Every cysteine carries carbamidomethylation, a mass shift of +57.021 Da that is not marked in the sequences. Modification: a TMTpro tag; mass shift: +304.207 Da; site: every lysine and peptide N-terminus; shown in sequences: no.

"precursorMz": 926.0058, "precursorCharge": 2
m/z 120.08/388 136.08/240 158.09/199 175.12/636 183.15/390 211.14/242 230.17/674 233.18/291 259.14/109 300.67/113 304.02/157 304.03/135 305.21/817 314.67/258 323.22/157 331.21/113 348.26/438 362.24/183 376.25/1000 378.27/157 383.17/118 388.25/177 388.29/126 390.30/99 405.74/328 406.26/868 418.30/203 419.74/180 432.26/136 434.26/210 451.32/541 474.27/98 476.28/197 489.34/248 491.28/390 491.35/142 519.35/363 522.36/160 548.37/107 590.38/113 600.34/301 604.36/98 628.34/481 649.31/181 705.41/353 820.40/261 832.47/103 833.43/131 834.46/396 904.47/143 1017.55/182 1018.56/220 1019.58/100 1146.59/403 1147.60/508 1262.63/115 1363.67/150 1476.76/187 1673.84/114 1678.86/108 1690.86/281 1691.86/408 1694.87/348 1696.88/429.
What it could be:
1. ALTDELAALGCTGVR, 0.99
Formula: C72[13C]7H136N20[15N]2O26S | Precursor error: +4.2 ppm | Matched intensity: 36% | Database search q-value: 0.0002
Ions assigned:
* 376.25 = b1
* 305.21 = cleaved tag
* 175.12 = y1
* 1147.60 = y11 M+1
* 348.26 = a1
* 1146.59 = y11
* 834.46 = b5
* 705.41 = b4
* 489.34 = b2
* 1018.56 = y10 M+1
* 158.09 = y1-NH3
* 1017.55 = y10
* 649.31 = y6
* 904.47 = y9
* 432.26 = y4
* 833.43 = y8
* 590.38 = b3
* 331.21 = y3

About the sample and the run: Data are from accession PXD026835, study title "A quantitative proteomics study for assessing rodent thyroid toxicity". The biological source of the sample is Rattus norvegicus. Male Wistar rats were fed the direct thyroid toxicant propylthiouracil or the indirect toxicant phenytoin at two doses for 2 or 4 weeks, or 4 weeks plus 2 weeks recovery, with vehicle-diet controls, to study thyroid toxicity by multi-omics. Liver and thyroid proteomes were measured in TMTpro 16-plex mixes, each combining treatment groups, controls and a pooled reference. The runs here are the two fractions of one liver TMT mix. The sample: strain: Wistar (RjHan:WI), male; material: liver; fraction: 1. Proteins were proteolysed with trypsin. Note that the data were acquired on Q Exactive HF with HCD fragmentation.